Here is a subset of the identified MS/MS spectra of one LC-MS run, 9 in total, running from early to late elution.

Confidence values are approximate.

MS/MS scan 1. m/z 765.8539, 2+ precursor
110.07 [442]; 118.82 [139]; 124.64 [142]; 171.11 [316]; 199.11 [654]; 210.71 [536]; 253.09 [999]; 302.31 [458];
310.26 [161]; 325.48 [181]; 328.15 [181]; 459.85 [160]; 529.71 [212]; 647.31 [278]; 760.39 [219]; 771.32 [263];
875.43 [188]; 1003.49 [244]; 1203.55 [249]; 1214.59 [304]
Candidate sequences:
* TPEAEQDINNNTGK	90%
Modifications: none
Bonds covered: 6 of 13
What each peak is: a2 = 171.11 | b2 = 199.11 | b3 = 328.15 | y6 = 647.31 | y7 = 760.39 | b7 = 771.32 | y8 = 875.43 | y9 = 1003.49 | y11 = 1203.55

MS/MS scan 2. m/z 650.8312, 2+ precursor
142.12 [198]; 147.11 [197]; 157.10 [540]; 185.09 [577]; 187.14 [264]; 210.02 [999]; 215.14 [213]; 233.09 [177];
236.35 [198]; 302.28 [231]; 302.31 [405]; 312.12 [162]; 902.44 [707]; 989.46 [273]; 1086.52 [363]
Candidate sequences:
* LTPSPADHTSFK	90%
Modifications: none
Bonds covered: 4 of 11
What each peak is: y1 = 147.11 | a2 = 187.14 | b2 = 215.14 | y8 = 902.44 | y9 = 989.46 | y10 = 1086.52

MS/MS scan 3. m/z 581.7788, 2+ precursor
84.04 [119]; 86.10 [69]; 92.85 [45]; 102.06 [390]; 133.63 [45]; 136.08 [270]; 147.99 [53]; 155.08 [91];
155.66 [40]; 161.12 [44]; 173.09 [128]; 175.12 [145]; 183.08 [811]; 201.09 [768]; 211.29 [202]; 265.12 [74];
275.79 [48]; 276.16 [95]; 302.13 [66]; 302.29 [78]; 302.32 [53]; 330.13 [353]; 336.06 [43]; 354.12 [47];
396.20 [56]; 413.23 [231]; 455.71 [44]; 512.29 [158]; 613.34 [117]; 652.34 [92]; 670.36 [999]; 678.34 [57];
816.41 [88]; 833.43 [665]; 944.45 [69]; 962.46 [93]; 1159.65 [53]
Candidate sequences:
* [Acetyl]-SAEYGTVHTR	99%
Modifications: acetylation on the N-terminus
Bonds covered: 8 of 9
What each peak is: imm. E-H2O = 84.04 | a1 = 102.06 | imm. Y = 136.08 | a2 = 173.09 | y1 = 175.12 | b2-H2O = 183.08 | b2 = 201.09 | y2 = 276.16 | a3 = 302.13 | b3 = 330.13 | y3-NH3 = 396.20 | y3 = 413.23 | y4 = 512.29 | y5 = 613.34 | y6-H2O = 652.34 | y6 = 670.36 | y7-NH3 = 816.41 | y7 = 833.43 | y8-H2O = 944.45 | y8 = 962.46

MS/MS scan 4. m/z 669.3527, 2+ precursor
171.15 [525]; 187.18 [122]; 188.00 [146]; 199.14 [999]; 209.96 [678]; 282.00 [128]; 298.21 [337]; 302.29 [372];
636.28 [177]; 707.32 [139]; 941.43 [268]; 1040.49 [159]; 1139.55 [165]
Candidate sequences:
* VVVVAYASDEASK	90%
Modifications: none
Bonds covered: 4 of 12
What each peak is: a2 = 171.15 | b2 = 199.14 | b3 = 298.21 | y7 = 707.32 | y9 = 941.43 | y10 = 1040.49 | y11 = 1139.55

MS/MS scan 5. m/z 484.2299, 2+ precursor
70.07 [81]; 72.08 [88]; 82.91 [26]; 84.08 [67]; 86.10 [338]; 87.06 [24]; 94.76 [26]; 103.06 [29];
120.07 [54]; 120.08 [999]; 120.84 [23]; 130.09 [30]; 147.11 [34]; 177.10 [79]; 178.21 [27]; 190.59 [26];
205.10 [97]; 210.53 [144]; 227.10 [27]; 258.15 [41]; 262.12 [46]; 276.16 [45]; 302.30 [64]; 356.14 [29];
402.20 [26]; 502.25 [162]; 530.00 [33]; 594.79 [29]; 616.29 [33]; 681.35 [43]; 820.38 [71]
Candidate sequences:
* FGFNPEEK	99%
Modifications: none
Bonds covered: 6 of 7
What each peak is: imm. P = 70.07 | imm. K-NH3 = 84.08 | imm. N = 87.06 | imm. F = 120.08 | y1-NH3 = 130.09 | y1 = 147.11 | a2 = 177.10 | b2 = 205.10 | int. PE = 227.10 | y2-H2O = 258.15 | int. FN = 262.12 | y2 = 276.16 | int. PEE = 356.14 | y4 = 502.25 | y5 = 616.29 | y7 = 820.38

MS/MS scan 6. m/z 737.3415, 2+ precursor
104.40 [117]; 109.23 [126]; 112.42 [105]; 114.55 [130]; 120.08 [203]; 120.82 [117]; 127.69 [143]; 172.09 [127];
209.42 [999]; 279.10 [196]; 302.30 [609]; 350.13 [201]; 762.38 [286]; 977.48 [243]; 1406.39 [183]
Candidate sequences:
* YDAFGSAPAGQFSR	90%
Modifications: none
Bonds covered: 4 of 13
What each peak is: imm. F = 120.08 | b2 = 279.10 | b3 = 350.13 | y7 = 762.38 | y10 = 977.48

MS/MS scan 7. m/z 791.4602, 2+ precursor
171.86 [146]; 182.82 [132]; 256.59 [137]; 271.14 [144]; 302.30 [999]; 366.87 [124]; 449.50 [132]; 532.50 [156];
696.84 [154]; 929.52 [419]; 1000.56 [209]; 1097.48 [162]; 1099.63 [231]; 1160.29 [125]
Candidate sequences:
* AGAAVIVAPIAPYAAAR	90%
Modifications: none
Bonds covered: 4 of 16
What each peak is: b4 = 271.14 | y9 = 929.52 | y10 = 1000.56 | y11 = 1099.63

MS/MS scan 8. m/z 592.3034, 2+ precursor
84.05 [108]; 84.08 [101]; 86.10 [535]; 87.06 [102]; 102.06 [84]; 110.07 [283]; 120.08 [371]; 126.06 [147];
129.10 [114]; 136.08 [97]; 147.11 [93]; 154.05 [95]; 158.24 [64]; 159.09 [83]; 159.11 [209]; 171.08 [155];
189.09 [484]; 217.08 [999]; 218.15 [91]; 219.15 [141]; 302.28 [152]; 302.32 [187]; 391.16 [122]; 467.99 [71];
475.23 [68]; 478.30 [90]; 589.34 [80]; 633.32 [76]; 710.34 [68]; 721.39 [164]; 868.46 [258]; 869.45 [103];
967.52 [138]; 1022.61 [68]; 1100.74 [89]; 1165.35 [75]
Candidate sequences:
* SEVFDQFLAK	99%
Modifications: none
Bonds covered: 6 of 9
What each peak is: imm. E-H2O = 84.05 | imm. K-NH3 = 84.08 | imm. L/I = 86.10 | imm. E = 102.06 | imm. F = 120.08 | y1-H2O = 129.10 | y1 = 147.11 | a2 = 189.09 | b2 = 217.08 | y2 = 218.15 | int. FDQ = 391.16 | y4 = 478.30 | y5-NH3 = 589.34 | y6 = 721.39 | y7 = 868.46 | y8 = 967.52

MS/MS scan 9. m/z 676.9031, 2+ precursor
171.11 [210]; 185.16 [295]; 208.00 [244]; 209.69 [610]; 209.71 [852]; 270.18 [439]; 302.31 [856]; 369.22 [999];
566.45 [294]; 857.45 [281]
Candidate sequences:
* LVGLLPIYDPPR	90%
Modifications: none
Bonds covered: 3 of 11
What each peak is: a2 = 185.16 | b3 = 270.18 | y3 = 369.22 | y7 = 857.45

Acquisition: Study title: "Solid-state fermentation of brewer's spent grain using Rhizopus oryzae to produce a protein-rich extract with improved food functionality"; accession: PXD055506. Organisms in this study: Hordeum vulgare and Rhizopus arrhizus. Conditions of this sample: treatment: solid-state fermentation with Rhizopus oryzae; material: brewer's spent grain. The sample was digested using trypsin. Data were collected with HCD fragmentation on Q Exactive HF.